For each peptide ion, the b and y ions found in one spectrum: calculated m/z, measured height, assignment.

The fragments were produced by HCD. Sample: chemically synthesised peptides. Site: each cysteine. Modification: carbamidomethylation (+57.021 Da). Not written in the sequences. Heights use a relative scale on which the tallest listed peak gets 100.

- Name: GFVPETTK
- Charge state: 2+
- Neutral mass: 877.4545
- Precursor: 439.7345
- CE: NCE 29
147.113: 4 [y(1)+], 205.097: 44 [b(2)+], 248.160: 5 [y(2)+], 288.155: 13 [y(5)++], 304.166: 4 [b(3)+], 337.690: 3 [y(6)++], 349.208: 17 [y(3)+], 478.251: 6 [y(4)+]
575.304: 100 [y(5)+], 674.372: 21 [y(6)+]

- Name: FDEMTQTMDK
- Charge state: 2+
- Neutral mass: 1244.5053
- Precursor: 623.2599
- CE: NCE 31
147.113: 20 [y(1)+], 262.140: 21 [y(2)+], 263.103: 100 [b(2)+], 392.145: 50 [b(3)+], 393.180: 24 [y(3)+], 494.228: 45 [y(4)+], 523.186: 2 [b(4)+], 622.286: 21 [y(5)+]
723.334: 90 [y(6)+], 854.375: 60 [y(7)+], 983.417: 84 [y(8)+], 1098.444: 68 [y(9)+]

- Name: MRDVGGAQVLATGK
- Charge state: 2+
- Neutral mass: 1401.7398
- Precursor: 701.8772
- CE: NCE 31
147.113: 31 [y(1)+], 204.134: 75 [y(2)+], 288.149: 10 [b(2)+], 305.182: 100 [y(3)+], 344.166: 5 [b(7)++], 376.219: 67 [y(4)+], 403.176: 12 [b(3)+], 408.195: 46 [b(8)++]
457.729: 62 [b(9)++], 489.303: 36 [y(5)+], 502.244: 6 [b(4)+], 514.271: 22 [b(10)++], 549.790: 7 [b(11)++], 559.266: 4 [b(5)+], 588.372: 9 [y(6)+], 600.314: 8 [b(12)++]
616.287: 4 [b(6)+], 628.824: 10 [b(13)++], 636.357: 2 [y(13)++], 687.324: 17 [b(7)+], 716.430: 4 [y(7)+], 815.383: 67 [b(8)+], 844.489: 3 [y(9)+], 901.510: 10 [y(10)+]
914.451: 85 [b(9)+], 1000.579: 14 [y(11)+], 1027.535: 57 [b(10)+], 1098.572: 64 [b(11)+], 1115.605: 9 [y(12)+], 1199.620: 28 [b(12)+], 1256.642: 18 [b(13)+]

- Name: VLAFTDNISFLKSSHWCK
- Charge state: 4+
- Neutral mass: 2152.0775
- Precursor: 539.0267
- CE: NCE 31
147.113: 12 [y(1)+], 213.160: 56 [b(2)+], 284.197: 13 [b(3)+], 307.143: 18 [y(2)+], 402.677: 3 [y(6)++], 427.213: 7 [y(10)+++], 466.724: 9 [y(7)++], 493.223: 15 [y(3)+]
523.266: 11 [y(8)++], 574.947: 5 [y(14)+++], 596.800: 12 [y(9)++], 623.970: 10 [y(15)+++], 630.282: 5 [y(4)+], 640.316: 61 [y(10)++], 647.340: 4 [b(6)+], 696.858: 11 [y(11)++]
717.314: 4 [y(5)+], 753.880: 20 [y(12)++], 761.383: 6 [b(7)+], 804.346: 21 [y(6)+], 811.393: 38 [y(13)++], 861.917: 100 [y(14)++], 932.441: 13 [y(7)+], 935.451: 15 [y(15)++]
970.970: 4 [y(16)++], 1045.525: 6 [y(8)+], 1192.593: 4 [y(9)+], 1279.625: 8 [y(10)+]

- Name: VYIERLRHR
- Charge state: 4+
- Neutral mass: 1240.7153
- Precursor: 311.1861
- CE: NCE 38
156.593: 1 [y(2)++], 175.119: 100 [y(1)+], 234.643: 1 [y(3)++], 246.493: 5 [y(5)+++], 289.507: 1 [y(6)+++], 291.185: 5 [y(4)++], 312.178: 24 [y(2)+], 327.202: 7 [y(7)+++]
369.236: 2 [y(5)++], 376.223: 1 [b(3)+], 381.556: 5 [y(8)+++], 433.757: 3 [y(6)++], 468.279: 1 [y(3)+], 490.299: 4 [y(7)++], 534.309: 1 [b(8)++], 581.363: 1 [y(4)+]

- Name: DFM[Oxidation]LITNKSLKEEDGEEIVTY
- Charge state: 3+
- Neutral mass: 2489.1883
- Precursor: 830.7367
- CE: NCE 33
182.081: 82 [y(1)+], 263.103: 21 [b(2)+], 283.129: 100 [y(2)+], 382.197: 3 [y(3)+], 410.138: 73 [b(3)+], 523.222: 41 [b(4)+], 636.306: 14 [b(5)+], 718.876: 2 [b(12)++]
737.354: 7 [b(6)+], 753.367: 3 [y(6)+], 783.398: 5 [b(13)++], 840.911: 7 [b(14)++], 869.422: 3 [b(15)++], 933.943: 8 [b(16)++], 984.494: 6 [y(17)++], 998.464: 21 [b(17)++]
1055.006: 3 [b(18)++], 1066.524: 3 [b(9)+], 1179.608: 4 [b(10)+]